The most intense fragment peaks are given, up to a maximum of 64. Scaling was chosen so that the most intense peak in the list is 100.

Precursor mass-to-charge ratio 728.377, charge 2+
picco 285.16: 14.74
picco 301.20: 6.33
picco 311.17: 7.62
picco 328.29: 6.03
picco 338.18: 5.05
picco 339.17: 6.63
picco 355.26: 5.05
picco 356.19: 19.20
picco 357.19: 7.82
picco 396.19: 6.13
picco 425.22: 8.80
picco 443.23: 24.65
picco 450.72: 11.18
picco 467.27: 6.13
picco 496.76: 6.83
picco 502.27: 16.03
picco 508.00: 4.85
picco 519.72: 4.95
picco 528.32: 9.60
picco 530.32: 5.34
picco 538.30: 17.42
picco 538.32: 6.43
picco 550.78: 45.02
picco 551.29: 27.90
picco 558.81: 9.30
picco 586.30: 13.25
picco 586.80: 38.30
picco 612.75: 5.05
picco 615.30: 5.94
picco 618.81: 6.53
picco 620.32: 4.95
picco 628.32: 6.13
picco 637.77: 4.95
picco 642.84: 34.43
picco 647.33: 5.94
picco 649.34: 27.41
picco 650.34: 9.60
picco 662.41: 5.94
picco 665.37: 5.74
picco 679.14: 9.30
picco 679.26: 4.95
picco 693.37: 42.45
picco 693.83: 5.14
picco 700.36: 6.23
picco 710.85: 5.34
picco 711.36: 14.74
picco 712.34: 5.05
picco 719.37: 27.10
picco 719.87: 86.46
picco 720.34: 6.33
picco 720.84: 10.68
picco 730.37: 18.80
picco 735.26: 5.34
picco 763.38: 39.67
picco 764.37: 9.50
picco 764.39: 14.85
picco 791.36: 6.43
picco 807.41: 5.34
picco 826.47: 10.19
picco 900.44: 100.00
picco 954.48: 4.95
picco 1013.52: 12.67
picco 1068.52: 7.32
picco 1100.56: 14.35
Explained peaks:
285.16: b(3)+
338.18: b(4)-H2O+
339.17: b(4)-NH3+
356.19: b(4)+
443.23: b(5)+
450.72: y(7)++
502.27: y(4)+
538.30: b(6)-H2O+
550.78: y(9)++
586.30: y(10)++
642.84: y(11)++
649.34: y(5)+
665.37: a(7)+
693.37: b(7)+
719.37: precursor-H2O++
719.87: precursor-NH3++
763.38: y(6)+
807.41: b(8)+
900.44: y(7)+
954.48: b(9)+
1013.52: y(8)+
1068.52: b(10)+
1100.56: y(9)+
ID: GNLASIHNFNVNR
Probability: 0.99
Share of listed intensity explained: 62%
Cleavages seen: 9 of 12
Protein's organism: Bos taurus
Neutral mass: 1454.739 Da
Order not fixed by the main ion series: G1-N2, V11-R13

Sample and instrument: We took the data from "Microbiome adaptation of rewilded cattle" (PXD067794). This sample is of Bos taurus origin. The digestion used trypsin. Instrument: timsTOF Pro.